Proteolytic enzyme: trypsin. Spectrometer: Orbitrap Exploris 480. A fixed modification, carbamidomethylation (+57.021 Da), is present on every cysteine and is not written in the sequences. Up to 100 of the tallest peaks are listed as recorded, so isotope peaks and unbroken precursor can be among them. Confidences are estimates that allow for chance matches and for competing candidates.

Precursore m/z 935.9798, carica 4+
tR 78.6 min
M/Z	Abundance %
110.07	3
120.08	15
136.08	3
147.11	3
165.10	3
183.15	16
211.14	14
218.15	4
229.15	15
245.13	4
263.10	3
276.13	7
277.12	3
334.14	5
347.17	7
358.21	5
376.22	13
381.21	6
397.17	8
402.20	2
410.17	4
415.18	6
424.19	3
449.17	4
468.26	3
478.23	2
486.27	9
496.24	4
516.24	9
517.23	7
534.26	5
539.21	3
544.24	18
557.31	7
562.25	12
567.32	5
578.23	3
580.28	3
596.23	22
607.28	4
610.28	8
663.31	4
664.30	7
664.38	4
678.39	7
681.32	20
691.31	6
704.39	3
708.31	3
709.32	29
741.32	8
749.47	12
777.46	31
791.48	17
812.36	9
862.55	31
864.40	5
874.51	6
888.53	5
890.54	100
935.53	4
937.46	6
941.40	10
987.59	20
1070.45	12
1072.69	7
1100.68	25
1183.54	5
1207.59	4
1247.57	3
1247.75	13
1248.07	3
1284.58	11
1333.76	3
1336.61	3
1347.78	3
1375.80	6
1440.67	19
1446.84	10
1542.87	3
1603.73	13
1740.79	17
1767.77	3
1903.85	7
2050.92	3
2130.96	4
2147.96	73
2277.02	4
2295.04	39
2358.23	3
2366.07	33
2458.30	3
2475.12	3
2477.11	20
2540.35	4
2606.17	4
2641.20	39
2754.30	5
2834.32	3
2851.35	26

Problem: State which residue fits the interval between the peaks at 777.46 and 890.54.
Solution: Gap 113.08: leucine or isoleucine (L/I), residue mass 113.08.

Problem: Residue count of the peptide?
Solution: The peptide is 32 residues long.

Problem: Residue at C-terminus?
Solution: Lysine (K)

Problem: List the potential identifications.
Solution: {"VPDRVPLIPIFQAFPFYHYGVTLEEAMNDYAK": "99%"}

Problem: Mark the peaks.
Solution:
imm H 110.07
imm F 120.08
imm Y 136.08
y(1) 147.11
internal PL-28 183.15
internal PL 211.14
y(2) 218.15
internal FP 245.13
internal FQ 276.13
internal FQA 347.17
internal PIF 358.21
y(3) 381.21
b(4) 468.26
y(4)-18 478.23
internal PIFQ 486.27
y(4) 496.24
internal PIFQA 557.31
b(5) 567.32
y(5) 610.28
b(6) 664.38
internal PDRVPL 678.39
internal PFYHY 708.31
y(6) 741.32
a(7) 749.47
b(7) 777.46
y(7) 812.36
a(8) 862.55
b(8) 890.54
y(8) 941.40
b(9) 987.59
y(9) 1070.45
a(10) 1072.69
b(10) 1100.68
y(10) 1183.54
y(21)^2+ 1247.57
b(11) 1247.75
y(21)^2+ M+1 1248.07
y(11) 1284.58
b(12) 1375.80
y(13) 1440.67
b(13) 1446.84
y(14) 1603.73
y(15) 1740.79
y(16) 1903.85
y(17) 2050.92
y(18)-17 2130.96
y(18) 2147.96
y(19)-18 2277.02
y(19) 2295.04
b(20) 2358.23
y(20) 2366.07
y(21)-17 2477.11
b(22)-18 2540.35
y(22) 2641.20
y(23) 2754.30
y(24)-17 2834.32
y(24) 2851.35

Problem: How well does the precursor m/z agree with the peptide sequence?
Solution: m/z calculated: 935.9760. Resulting error: +4.1 ppm.